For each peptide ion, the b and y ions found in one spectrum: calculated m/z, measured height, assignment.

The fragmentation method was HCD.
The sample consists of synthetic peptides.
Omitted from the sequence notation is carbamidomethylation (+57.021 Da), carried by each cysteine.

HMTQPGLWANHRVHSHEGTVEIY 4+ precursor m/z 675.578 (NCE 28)
182.081	59	y1+
269.107	35	b2+
295.165	15	y2+
298.136	2	b5++
326.647	3	b6++
370.154	5	b3+
477.235	2	b12+++
498.213	14	b4+
637.298	2	b11++
652.287	6	b6+
673.655	7	b17+++
692.662	4	b18+++
715.349	4	b12++
726.345	15	b19+++
759.368	17	b20+++
764.883	2	b13++
765.371	5	b7+
782.387	2	y13++
802.382	100	b21+++
810.388	1	y7+
833.413	4	b14++
839.408	2	y14++
840.077	9	b22+++
874.927	2	y15++
876.929	3	b15++
945.458	6	b16++
947.447	1	y8+
967.966	2	y16++
1009.979	3	b17++
1136.531	3	b10+
1203.069	3	b21++

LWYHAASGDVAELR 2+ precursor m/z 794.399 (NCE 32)
175.119	13	y1+
288.203	23	y2+
300.171	36	b2+
417.246	2	y3+
463.234	5	b3+
488.283	4	y4+
501.227	2	b9++
563.286	57	y11++
587.351	31	y5+
600.293	11	b4+
644.818	23	y12++
671.330	14	b5+
737.857	8	y13++
742.367	6	b6+
759.400	16	y7+
829.399	2	b7+
846.432	35	y8+
917.469	75	y9+
988.506	100	y10+
1001.448	5	b9+
1100.516	2	b10+
1125.565	38	y11+
1171.553	1	b11+
1288.628	21	y12+
1300.596	2	b12+
1413.680	1	b13+
1474.707	1	y13+

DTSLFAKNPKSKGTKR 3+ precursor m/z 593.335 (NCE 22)
175.119	29	y1+
217.082	14	b2+
304.114	8	b3+
338.709	8	y6++
417.198	13	b4+
451.283	12	y8++
461.283	19	y4+
508.304	20	y9++
551.798	6	b10++
564.266	8	b5+
572.352	19	y10++
607.870	68	y11++
635.304	8	b6+
659.362	21	b12++
676.410	15	y6+
681.404	100	y12++
737.946	23	y13++
781.462	48	y14++
802.444	32	b15++
877.441	6	b8+

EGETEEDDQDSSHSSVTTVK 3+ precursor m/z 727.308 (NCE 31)
147.113	29	y1+
187.071	30	b2+
246.181	15	y2+
316.114	20	b3+
347.229	15	y3+
417.162	5	b4+
429.738	9	y8++
448.277	19	y4+
473.254	3	y9++
516.770	13	y10++
546.204	5	b5+
547.345	5	y5+
574.283	16	y11++
634.377	9	y6+
638.312	23	y12++
695.826	44	y13++
753.339	68	y14++
817.861	100	y15++
858.468	12	y8+
882.382	49	y16++
932.906	45	y17++
945.500	10	y9+
997.427	5	y18++
1032.532	12	y10+
1147.559	11	y11+

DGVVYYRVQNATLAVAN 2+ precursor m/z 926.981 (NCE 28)
133.061	41	y1+
204.098	57	y2+
272.124	71	b3+
303.166	21	y3+
371.193	43	b4+
374.203	16	y4+
487.287	6	y5+
534.256	18	b5+
597.799	16	b10++
633.317	40	b11++
683.841	100	b12++
697.319	7	b6+
740.383	40	b13++
775.902	91	b14++
825.436	6	b15++
853.420	16	b7+
860.954	7	b16++
952.489	20	b8+
1080.547	37	b9+
1156.643	10	y11+
1194.590	21	b10+
1265.627	31	b11+
1319.707	10	y12+
1366.675	36	b12+
1479.759	35	b13+
1482.770	10	y13+
1550.796	45	b14+
1649.865	16	b15+

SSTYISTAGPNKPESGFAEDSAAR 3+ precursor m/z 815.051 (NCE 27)
175.071	2	b2+
175.119	2	y1+
276.119	6	b3+
404.225	9	y4+
439.182	14	b4+
519.252	5	y5+
552.266	7	b5+
618.778	6	y12++
639.298	2	b6+
648.295	7	y6+
682.826	4	y13++
719.332	11	y7+
740.346	2	b7+
788.374	16	y15++
789.376	2	b16++
816.884	44	y16++
852.403	29	y17++
866.400	4	y8+
902.927	24	y18++
923.422	7	y9+
946.443	100	y19++
1002.985	41	y20++
1010.454	7	y10+
1084.516	15	y21++
1135.016	7	b23++
1135.040	7	y22++
1139.496	2	y11+
1236.549	30	y12+
1364.644	2	y13+

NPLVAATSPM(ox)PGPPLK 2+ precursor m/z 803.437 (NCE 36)
147.113	3	y1+
212.103	45	b2+
260.197	1	y2+
325.187	85	b3+
357.250	6	y3+
424.255	19	b4+
454.302	46	y4+
495.293	11	b5+
511.324	8	y5+
566.330	4	b6+
608.377	100	y6+
667.377	1	b7+
755.412	1	y7+
852.465	20	y8+
939.497	10	y9+
1040.544	9	y10+
1111.582	10	y11+
1182.619	20	y12+
1281.687	7	y13+

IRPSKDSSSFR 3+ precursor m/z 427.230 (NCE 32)
175.119	19	y1+
205.113	1	y3++
227.642	1	b4++
248.629	1	y4++
270.192	39	b2+
291.690	5	b5++
292.145	1	y5++
322.187	14	y2+
349.203	54	b6++
367.245	1	b3+
392.719	10	b7++
409.219	52	y3+
413.706	4	y7++
454.277	30	b4+
457.222	3	y8++
479.751	1	b9++
496.251	70	y4+
505.749	13	y9++
582.372	27	b5+
583.283	100	y5+
583.799	10	y10++
697.399	8	b6+
698.310	60	y6+
784.431	1	b7+
826.405	3	y7+
913.437	4	y8+
1010.490	1	y9+

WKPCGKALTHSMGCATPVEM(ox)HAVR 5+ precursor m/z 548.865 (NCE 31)
158.094	3	b2++
175.119	20	y1+
241.645	8	y4++
253.132	3	b6+++
274.187	10	y2+
315.182	14	b2+
318.832	5	y8+++
345.224	23	y3+
379.194	5	b6++
379.684	7	y6++
393.875	3	b10+++
422.885	10	b11+++
429.219	5	y7++
477.745	100	y8++
482.283	32	y4+
521.779	4	b9++
528.269	24	y9++
538.916	9	b14+++
562.595	4	b15+++
563.787	5	y10++
566.922	5	y15+++
596.278	12	b16+++
629.319	20	y5+
638.299	8	y17+++
643.803	4	y11++
661.978	3	y18+++
672.313	18	y12++
699.344	6	b12++
737.834	12	y13++
757.381	4	b6+
758.361	30	y6+
781.350	5	y14++
807.871	7	b14++
843.389	11	b15++
857.430	9	y7+
954.483	46	y8+

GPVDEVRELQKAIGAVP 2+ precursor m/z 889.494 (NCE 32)
116.071	8	y1+
155.081	29	b2+
215.139	12	y2+
369.177	10	b4+
562.291	9	b10++
626.338	11	b11++
661.857	73	b12++
718.399	23	b13++
753.389	9	b7+
782.428	31	b15++
831.962	47	b16++
882.432	16	b8+
995.516	40	b9+
1123.574	100	b10+
1251.669	30	b11+
1322.706	22	b12+

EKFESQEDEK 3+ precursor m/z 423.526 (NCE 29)
147.113	50	y1+
258.145	100	b2+
276.155	94	y2+
391.182	44	y3+
405.213	9	b3+
520.225	73	y4+
534.256	9	b4+
621.288	5	b5+
648.284	11	y5+
735.316	10	y6+
864.358	3	y7+